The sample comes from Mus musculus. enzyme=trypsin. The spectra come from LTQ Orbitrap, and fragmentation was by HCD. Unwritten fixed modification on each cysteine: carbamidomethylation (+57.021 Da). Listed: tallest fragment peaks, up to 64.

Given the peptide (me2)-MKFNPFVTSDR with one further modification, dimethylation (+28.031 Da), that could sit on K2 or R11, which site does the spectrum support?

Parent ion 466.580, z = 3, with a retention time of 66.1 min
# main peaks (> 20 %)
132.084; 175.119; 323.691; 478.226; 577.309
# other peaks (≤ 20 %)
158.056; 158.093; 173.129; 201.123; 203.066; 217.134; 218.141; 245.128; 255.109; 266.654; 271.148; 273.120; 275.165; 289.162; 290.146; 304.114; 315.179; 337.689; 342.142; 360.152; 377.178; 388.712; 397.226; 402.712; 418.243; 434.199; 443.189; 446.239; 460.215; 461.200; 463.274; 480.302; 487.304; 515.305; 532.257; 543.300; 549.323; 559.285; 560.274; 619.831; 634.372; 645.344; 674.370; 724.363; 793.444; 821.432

site: K2 | peptide: (me2)-MK(me2)FNPFVTSDR. There is a fit between y1 at 175.119, b5^2 at 337.689 and y4 at 478.226 and K2, and none between y1 at 175.119, b5^2 at 337.689 and y4 at 478.226 and R11.

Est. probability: 90%
Labelled peaks:
478.23: y4
132.08: a1
175.12: y1
337.69: b5^2
289.16: b4^2
377.18: y3
821.43: b6
724.36: y6
217.13: internal-PF-CO
273.12: y2-NH3
793.44: a6
360.15: y3-NH3
461.20: y4-NH3
674.37: b5
559.29: y5-H2O
158.09: y1-NH3
619.83: y10^2
290.15: y2
460.22: y4-H2O
560.27: y5-NH3
245.13: internal-PF
418.24: internal-K(me2)FN
203.07: internal-SD
463.27: b3
201.12: internal-VT
402.71: b6-NH3^2
173.13: internal-VT-CO
304.11: internal-TSD